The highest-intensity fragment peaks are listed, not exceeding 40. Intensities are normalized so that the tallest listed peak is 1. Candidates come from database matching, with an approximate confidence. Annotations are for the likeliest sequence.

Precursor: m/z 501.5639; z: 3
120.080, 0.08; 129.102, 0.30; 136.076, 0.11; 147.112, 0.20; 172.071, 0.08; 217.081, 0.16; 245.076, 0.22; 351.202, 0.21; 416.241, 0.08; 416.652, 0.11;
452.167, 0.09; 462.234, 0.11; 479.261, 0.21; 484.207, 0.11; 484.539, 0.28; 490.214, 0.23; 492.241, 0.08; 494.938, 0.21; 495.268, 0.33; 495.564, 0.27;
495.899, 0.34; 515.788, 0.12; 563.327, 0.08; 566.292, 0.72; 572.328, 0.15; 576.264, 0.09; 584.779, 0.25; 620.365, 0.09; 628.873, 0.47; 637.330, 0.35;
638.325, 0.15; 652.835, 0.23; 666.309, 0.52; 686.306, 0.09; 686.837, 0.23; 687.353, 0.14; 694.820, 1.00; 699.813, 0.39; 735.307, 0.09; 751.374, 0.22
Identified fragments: 694.82 = y12++, 566.29 = y5, 666.31 = y11++, 637.33 = y6, 495.90 = precursor-H2O+++ iso1, 129.10 = y1-H2O, 495.56 = precursor-H2O+++, 584.78 = y10++, 751.37 = y7, 351.20 = y3, 479.26 = y4, 147.11 = y1, 136.08 = immonium Y, 462.23 = y4-NH3, 576.26 = y10-NH3++, 686.31 = y12-NH3++, 172.07 = b2, 120.08 = immonium F
First choice: NGYRTC(cam)NASQGFK, 99%
PTMs: carbamidomethylation on C6
Precursor mass error: -2.2 ppm
Bonds covered: 9 of 12
Measured neutral mass: 1501.670 Da
Order not fixed by the main ion series: R4-C6, G11-F12

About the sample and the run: The sample: run type: standard. The experiment used HCD for fragmentation. Source: synthetic peptides.